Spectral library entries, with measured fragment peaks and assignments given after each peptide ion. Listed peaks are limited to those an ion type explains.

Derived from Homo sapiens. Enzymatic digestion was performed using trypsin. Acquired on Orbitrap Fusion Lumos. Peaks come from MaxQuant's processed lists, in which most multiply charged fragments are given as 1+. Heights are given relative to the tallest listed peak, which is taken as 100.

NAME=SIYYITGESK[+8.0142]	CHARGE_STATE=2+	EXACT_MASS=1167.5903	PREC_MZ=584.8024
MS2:
{136.076, 29} = imm(Y),
{137.117, 4} = y1-H2O,
{155.127, 7} = y1,
{173.128, 63} = a2,
{197.128, 5} = int(IT-H2O),
{201.123, 23} = b2,
{215.139, 21} = int(IT),
{299.139, 14} = int(YY-CO),
{327.135, 7} = int(YY),
{364.187, 11} = b3,
{428.224, 9} = y4,
{529.271, 23} = y5,
{642.349, 54} = y6,
{805.420, 43} = y7,
{968.483, 100} = y8
Confidence in the match: high